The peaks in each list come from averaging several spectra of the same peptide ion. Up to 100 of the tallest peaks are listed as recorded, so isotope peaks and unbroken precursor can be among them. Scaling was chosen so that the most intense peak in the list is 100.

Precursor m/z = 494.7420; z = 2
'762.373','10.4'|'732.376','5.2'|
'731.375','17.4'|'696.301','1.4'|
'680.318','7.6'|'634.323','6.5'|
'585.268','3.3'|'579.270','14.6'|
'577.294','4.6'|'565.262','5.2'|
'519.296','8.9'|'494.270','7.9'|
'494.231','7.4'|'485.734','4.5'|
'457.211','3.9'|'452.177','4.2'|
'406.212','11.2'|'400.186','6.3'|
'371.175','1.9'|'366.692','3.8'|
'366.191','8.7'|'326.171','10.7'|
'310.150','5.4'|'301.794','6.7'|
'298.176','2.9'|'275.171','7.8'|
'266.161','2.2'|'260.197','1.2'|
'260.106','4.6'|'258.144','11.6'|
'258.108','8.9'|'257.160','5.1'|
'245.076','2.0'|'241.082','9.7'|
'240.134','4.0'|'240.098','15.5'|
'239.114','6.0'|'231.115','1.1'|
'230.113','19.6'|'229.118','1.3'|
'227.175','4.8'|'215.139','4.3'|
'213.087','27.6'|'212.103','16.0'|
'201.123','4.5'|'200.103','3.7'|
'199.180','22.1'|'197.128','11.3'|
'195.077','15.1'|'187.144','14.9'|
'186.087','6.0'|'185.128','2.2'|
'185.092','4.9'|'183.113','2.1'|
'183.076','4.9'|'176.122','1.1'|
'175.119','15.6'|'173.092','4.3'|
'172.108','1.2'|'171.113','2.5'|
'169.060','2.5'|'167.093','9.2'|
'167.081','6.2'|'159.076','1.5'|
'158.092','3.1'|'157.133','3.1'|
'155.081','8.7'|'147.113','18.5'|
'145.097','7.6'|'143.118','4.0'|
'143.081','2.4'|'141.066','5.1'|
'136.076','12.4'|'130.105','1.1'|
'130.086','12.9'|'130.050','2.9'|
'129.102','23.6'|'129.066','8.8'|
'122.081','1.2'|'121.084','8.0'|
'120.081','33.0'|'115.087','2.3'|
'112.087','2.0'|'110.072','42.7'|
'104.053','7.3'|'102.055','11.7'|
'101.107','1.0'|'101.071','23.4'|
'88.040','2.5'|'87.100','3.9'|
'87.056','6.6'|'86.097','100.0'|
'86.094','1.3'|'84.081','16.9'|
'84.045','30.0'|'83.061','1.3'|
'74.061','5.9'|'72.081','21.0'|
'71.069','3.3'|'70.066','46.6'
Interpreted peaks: imm L/I = 86.097, imm P = 70.066, imm E-18 = 84.045, y_1-18 = 129.102, a_1 = 101.071, a_2 = 230.113, y_1 = 147.113, y_6 = 731.375, imm K-17 = 84.081, b_2-18 = 240.098, y_1-17 = 130.086, imm E = 102.055, y_2-17 = 258.144, y_3 = 406.212, internal PDI = 326.171, b_2-17 = 241.082, y_4 = 519.296, b_2 = 258.108, y_6^2 = 366.191, y_2 = 275.171, imm M = 104.053, y_5 = 634.323, y_6 isotope = 732.376, b_5-18 = 565.262, y_2-18 = 257.160, precursor-18^2 = 485.734, b_4-18 = 452.177, imm L/I isotope = 87.100, internal PDIM = 457.211, y_6^2 isotope = 366.692, internal PDIMQ = 585.268, imm P isotope = 71.069, imm D = 88.040, b_6-18 = 696.301, y_1-18 isotope = 130.105, a_2 isotope = 231.115, imm K = 101.107
Putative IDs:
1. QEPDIMQK - secure, 99%
Mods: none; Calculated monoisotopic mass: 987.4695 Da; Intensity explained: 50%; Bonds covered: 6 of 7; Source protein: Protein TraF (traF, P14497); Residues: 47-54; Residues the ladder does not order: Q1-E2

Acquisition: The biological material was derived from Escherichia coli. The peptide ions were fragmented by HCD.